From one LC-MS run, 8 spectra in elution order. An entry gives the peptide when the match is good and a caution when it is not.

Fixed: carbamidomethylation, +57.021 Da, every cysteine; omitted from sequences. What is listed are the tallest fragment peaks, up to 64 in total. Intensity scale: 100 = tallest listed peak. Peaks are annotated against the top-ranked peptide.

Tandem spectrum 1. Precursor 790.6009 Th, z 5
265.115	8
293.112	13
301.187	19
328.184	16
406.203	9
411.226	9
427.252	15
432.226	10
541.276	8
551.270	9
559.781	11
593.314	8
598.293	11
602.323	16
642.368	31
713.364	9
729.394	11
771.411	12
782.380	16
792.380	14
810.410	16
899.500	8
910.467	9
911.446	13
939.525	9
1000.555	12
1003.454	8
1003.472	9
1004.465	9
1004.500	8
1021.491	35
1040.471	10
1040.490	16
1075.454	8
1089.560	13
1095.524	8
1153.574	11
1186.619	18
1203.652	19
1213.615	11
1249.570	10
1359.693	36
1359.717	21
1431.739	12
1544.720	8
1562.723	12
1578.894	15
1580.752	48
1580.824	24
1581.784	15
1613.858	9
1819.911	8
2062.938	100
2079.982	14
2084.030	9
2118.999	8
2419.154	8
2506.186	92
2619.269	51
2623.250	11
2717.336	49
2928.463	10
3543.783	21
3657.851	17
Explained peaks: 301.187 y3+ +PGK; 432.226 y4+ +M; 642.368 y6+ +PI; 771.411 y7+ +E; 899.500 y8+ +K; 1000.555 y9+ +T; 1359.693 y12+ +PDF; 2062.938 y19+; 2419.154 y22+ +EVK; 2506.186 y23+ +S; 2619.269 y24+ +I; 2928.463 y27+ +PLV; 3543.783 y33+; 293.112 b2+ +YE; 406.203 b3+ +I; 1021.491 b9+; 559.781 b10++ +P; 1819.911 y34-H2O++; 1003.472 b9-H2O+; 1004.465 b9-NH3+; 551.270 b10-NH3++; 1213.615 b11-H2O+; 1580.752 b29-H2O++; 265.115 a2+
Rank 1: YEITNTGKNPLVISEVKPGCGCTAPDFTKEPIMPGK, good
Bonds covered: 15 of 35 | From protein: DUF1573 domain-containing protein (D1632_17555, A0A3M7L889) | Residues: 90-125 | Taxon: Chryseobacterium nematophagum | Order not fixed by the main ion series: Y1-E2, T4-N9, L11-V12, E15-K17, P18-A24, P25-F27, P31-I32, P34-K36

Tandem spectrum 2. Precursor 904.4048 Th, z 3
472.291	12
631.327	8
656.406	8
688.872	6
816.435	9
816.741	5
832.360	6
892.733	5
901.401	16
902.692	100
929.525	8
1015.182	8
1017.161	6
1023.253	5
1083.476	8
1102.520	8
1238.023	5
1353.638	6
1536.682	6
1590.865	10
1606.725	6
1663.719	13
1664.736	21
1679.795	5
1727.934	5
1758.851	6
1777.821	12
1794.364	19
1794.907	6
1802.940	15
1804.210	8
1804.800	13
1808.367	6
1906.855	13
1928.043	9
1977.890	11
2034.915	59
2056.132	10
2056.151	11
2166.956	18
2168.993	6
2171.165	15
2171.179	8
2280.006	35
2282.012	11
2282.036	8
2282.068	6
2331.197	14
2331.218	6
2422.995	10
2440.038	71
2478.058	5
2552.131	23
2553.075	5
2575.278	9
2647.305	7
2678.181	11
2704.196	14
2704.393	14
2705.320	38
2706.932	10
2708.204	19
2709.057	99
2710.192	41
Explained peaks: 1536.682 y13+; 1664.736 y15+ +GA; 1777.821 y16+ +I; 1906.855 y17+ +E; 1977.890 y18+ +A; 2034.915 y19+ +G; 1083.476 y20++ +M; 2280.006 y21+ +N; 2440.038 y22+ +C; 2422.995 y22-NH3+
Rank 1: GTICNMGAEIGATTSTFGYDDSMRR, good
Bonds covered: 9 of 24 | Order not fixed by the main ion series: G1-I3, G11-A12, T13-R25

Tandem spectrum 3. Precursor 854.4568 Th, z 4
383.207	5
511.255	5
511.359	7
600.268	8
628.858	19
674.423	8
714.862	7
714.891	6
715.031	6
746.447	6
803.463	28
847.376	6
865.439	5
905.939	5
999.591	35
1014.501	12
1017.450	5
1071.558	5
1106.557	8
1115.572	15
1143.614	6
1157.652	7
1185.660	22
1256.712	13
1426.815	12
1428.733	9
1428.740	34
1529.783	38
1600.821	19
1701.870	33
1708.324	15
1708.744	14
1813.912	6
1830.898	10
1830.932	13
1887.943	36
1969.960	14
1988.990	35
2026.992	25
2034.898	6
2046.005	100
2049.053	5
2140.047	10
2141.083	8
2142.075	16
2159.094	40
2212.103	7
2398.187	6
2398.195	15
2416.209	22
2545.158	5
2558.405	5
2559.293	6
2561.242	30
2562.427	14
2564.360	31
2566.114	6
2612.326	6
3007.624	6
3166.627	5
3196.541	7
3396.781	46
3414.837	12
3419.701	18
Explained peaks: 746.447 y6+; 1428.733 y12+; 714.862 y12++; 1529.783 y13+ +T; 1600.821 y14+ +A; 1701.870 y15+ +T; 1830.898 y16+ +E; 1887.943 y17+ +G; 1988.990 y18+ +T; 2046.005 y19+ +G; 2159.094 y20+ +I; 1115.572 y21++ +A; 2416.209 y22+ +W; 2612.326 y24+ +PV; 511.359 b5+; 674.423 b6+ +Y; 803.463 b7+ +E; 999.591 b9+ +PV; 1185.660 b10+ +W; 1256.712 b11+ +A; 628.858 b11++; 1426.815 b13+ +IG; 1813.912 y16-NH3+; 1014.501 y19-H2O++; 2141.083 y20-H2O+; 2142.075 y20-NH3+; 2212.103 y21-H2O+; 1106.557 y21-H2O++; 2398.187 y22-H2O+; 383.207 int(PVW)
Rank 1: KVVIAYEPVWAIGTGETATPEQAQEIHAHIR, firm
Bonds covered: 15 of 30 | From protein: Triosephosphate isomerase (tpiA, A0A3M7L7U7) | Residues: 162-192 | Taxon: Chryseobacterium nematophagum | Order not fixed by the main ion series: K1-A5, P8-V9, P20-E25, I26-R31

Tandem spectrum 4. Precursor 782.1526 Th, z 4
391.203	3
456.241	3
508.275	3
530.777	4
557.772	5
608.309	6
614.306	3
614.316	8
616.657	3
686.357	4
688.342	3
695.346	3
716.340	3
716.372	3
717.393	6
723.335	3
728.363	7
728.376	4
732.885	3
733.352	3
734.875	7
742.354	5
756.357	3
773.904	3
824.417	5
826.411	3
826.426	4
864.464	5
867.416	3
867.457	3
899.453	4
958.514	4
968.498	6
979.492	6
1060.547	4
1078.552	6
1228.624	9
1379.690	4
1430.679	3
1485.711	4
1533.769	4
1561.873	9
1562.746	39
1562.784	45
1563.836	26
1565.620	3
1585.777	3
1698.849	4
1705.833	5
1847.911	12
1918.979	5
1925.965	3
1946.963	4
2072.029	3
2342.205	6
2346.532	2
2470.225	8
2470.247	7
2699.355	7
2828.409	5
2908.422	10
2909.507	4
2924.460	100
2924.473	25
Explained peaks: 717.393 y6+; 864.464 y7+ +F; 979.492 y8+ +D; 1078.552 y9+ +V; 608.309 y10++ +H; 1585.777 y14+; 1698.849 y15+ +I; 1925.965 y17+ +NI; 2470.225 y21+; 2699.355 y23+ +TK; 2828.409 y24+ +E; 716.372 b19+++; 1060.547 y9-H2O+; 530.777 y9-H2O++; 2908.422 y25-NH3+; 899.453 b8-NH3+
Rank 1: SLPETKPYHFNIIDTPGHVDFTVEVNR, good
Bonds covered: 11 of 26 | From protein: Elongation factor G (fusA, A0A3M7LG00) | Residues: 79-105 | Taxon: Chryseobacterium nematophagum | Order not fixed by the main ion series: S1-P3, T5-K6, P7-F10, N11-I12, D14-G17, T22-R27

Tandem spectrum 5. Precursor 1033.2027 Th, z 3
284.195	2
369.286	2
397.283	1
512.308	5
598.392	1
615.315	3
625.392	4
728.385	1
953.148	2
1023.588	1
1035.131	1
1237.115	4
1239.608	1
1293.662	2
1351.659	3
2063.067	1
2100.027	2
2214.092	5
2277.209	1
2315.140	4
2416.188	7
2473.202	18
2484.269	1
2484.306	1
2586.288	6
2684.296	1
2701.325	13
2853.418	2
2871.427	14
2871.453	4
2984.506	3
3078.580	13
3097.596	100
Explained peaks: 615.315 y6+; 728.385 y7+ +I; 1023.588 y10+ +PVV; 2100.027 y20+; 2214.092 y21+ +N; 2315.140 y22+ +T; 2416.188 y23+ +T; 2473.202 y24+ +G; 1237.115 y24++; 2586.288 y25+ +L; 1293.662 y25++; 2701.325 y26+ +D; 2871.427 y28+ +GI; 2984.506 y29+ +I; 284.195 b3+ +IIG; 397.283 b4+ +I; 512.308 b5+ +D; 625.392 b6+ +L; 2684.296 y26-NH3+; 2853.418 y28-H2O+; 369.286 a4+; 3097.596 precursor+
Rank 1: IIGIDLGTTNSCVAVMEGKDPVVIPNAEGK, good
Bonds covered: 13 of 29 | From protein: Chaperone protein DnaK (dnaK, A0A3M7LBM4) | Residues: 4-33 | Taxon: Chryseobacterium nematophagum | Order not fixed by the main ion series: S11-D20, P21-V23, P25-K30

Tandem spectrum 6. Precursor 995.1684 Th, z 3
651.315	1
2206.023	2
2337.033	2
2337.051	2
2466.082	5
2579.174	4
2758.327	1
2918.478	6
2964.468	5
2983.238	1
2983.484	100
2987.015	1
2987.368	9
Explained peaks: 2758.327 y24+; 2983.484 precursor+
Rank 1: KPLNM(ox)ILDDGGDLTNMVFDKYPELTK, speculative; KPLNMILDDGGDLTNM(ox)VFDKYPELTK, speculative

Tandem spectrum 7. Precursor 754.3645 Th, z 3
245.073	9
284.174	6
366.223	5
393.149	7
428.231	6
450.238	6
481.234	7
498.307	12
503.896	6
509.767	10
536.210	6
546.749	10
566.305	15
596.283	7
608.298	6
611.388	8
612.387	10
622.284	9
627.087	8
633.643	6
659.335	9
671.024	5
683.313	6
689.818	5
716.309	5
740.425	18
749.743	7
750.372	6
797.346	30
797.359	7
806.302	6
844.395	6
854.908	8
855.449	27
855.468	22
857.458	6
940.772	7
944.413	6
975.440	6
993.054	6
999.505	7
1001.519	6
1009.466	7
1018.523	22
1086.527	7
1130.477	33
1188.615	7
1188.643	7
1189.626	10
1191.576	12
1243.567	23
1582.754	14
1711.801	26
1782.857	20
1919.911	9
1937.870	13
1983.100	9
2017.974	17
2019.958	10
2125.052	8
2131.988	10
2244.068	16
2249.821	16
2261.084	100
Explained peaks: 284.174 y2+ +HK; 498.307 y4+ +IT; 611.388 y5+ +I; 740.425 y6+ +E; 855.449 y7+ +D; 428.231 y7++; 1018.523 y8+ +Y; 509.767 y8++; 566.305 y9++ +I; 1188.615 y10+ +G; 659.335 y11++ +E; 2017.974 y17+; 1009.466 y17++; 797.346 b7+; 944.413 b8+ +F; 1130.477 b10+ +EG; 1243.567 b11+ +I; 622.284 b11++; 854.908 y14-H2O++; 2261.084 precursor+; 1189.626 y10+ M+1
Rank 1: DKSFGFDFEGIYDEIITHK, firm
Bonds covered: 11 of 18 | Order not fixed by the main ion series: D1-K2, S3-D7, I16-T17, H18-K19

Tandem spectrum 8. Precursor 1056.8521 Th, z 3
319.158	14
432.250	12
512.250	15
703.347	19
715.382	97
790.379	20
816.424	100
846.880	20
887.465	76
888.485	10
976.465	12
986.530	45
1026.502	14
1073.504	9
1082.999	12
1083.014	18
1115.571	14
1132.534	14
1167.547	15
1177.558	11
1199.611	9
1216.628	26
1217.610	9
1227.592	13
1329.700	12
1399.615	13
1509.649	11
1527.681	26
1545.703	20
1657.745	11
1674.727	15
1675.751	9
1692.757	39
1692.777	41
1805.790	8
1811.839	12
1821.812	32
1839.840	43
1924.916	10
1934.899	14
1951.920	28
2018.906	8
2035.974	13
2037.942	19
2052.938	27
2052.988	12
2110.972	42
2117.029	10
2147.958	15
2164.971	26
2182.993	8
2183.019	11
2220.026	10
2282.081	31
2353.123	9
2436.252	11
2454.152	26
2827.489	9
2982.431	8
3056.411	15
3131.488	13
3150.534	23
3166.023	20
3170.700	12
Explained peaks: 319.158 y3+ +DGK; 432.250 y4+ +L; 715.382 y6+ +PW; 816.424 y7+ +T; 887.465 y8+ +A; 986.530 y9+ +V; 1115.571 y10+ +E; 1216.628 y11+ +T; 1329.700 y12+ +I; 703.347 b7+; 790.379 b8+ +S; 1545.703 b16+; 1692.757 b17+ +F; 1839.840 b18+ +F; 2183.019 b21+ +ITE; 2282.081 b22+ +V; 2353.123 b23+ +A; 2454.152 b24+ +T; 1199.611 y11-NH3+; 1399.615 b15-H2O+; 1527.681 b16-H2O+; 1675.751 b17-NH3+; 1821.812 b18-H2O+; 1934.899 b19-H2O+; 2035.974 b20-H2O+; 2164.971 b21-H2O+; 1811.839 a18+; 512.250 int(PWLD)
Rank 1: GILSM(ox)ANSGPNTNGSQFFITEVATPWLDGK, good
Bonds covered: 13 of 29 | Order not fixed by the main ion series: G1-N7, G9-Q16, P25-W26, D28-K30

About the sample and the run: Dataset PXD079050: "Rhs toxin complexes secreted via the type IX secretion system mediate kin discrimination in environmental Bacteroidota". Species sampled: Chryseobacterium nematophagum. The study asks how Rhs toxin complexes (RtnA, RtnB, RtnC) of Chryseobacterium nematophagum are secreted and whether secretion depends on the type IX secretion system. Culture supernatant proteins (secretomes) from wild type and a T9SS mutant were compared by label-free proteomics, three replicates each. The sample: material: culture supernatant (secreted proteins); time: overnight culture; extract: TCA precipitation. The peptides come from proteins digested with trypsin. Measurements were performed with timsTOF HT as the instrument.